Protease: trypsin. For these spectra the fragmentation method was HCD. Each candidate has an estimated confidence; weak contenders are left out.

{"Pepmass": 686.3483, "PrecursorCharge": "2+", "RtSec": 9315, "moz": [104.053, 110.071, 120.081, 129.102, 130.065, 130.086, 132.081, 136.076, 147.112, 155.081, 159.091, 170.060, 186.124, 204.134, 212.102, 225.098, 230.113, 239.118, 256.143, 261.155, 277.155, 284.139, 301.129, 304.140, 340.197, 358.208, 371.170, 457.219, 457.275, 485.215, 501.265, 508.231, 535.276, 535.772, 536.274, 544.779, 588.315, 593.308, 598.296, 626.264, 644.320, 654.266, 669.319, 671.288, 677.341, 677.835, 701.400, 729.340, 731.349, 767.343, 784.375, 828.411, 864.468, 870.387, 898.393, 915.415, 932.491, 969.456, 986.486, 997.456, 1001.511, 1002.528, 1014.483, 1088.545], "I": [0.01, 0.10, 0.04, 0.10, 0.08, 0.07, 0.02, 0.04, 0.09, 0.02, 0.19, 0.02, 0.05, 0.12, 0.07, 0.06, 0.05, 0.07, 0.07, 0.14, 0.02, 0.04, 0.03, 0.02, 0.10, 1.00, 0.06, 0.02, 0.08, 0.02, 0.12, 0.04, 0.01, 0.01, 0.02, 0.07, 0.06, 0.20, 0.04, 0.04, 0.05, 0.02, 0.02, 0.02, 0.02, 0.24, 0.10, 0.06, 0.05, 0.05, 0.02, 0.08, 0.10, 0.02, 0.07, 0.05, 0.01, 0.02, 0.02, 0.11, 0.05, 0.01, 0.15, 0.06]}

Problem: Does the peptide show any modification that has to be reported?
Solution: No modification to report.

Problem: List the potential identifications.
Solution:
#1 WPSHYLMVPGGK - confident

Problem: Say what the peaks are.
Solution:
* 358.21 = y4
* 677.84 = precursor-17(2+)
* 593.31 = y11(2+)
* 159.09 = immonium W
* 1014.48 = b8
* 261.16 = y3
* 204.13 = y2
* 501.27 = y9(2+)
* 129.10 = y1-18
* 864.47 = y8
* 701.40 = y7
* 110.07 = immonium H
* 340.20 = y4-18
* 147.11 = y1
* 457.28 = y5
* 256.14 = a2
* 130.09 = y1-17
* 212.10 = internal PGG
* 544.78 = y10(2+)
* 371.17 = b3
* 588.32 = y6
* 729.34 = internal PSHYLM
* 1088.55 = y10
* 225.10 = internal SH
* 915.42 = b7
* 1001.51 = y9
* 186.12 = y2-18
* 136.08 = immonium Y
* 598.30 = internal PSHYL
* 284.14 = b2
* 508.23 = b4
* 301.13 = internal HY
* 155.08 = internal PG
* 485.22 = internal PSHY
* 677.34 = precursor-18(2+)
* 536.27 = y10-18(2+)+i
* 784.38 = b6
* 277.16 = internal YL
* 671.29 = b5
* 986.49 = a8
* 535.77 = y10-18(2+)
* 104.05 = immonium M

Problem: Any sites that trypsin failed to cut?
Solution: None present.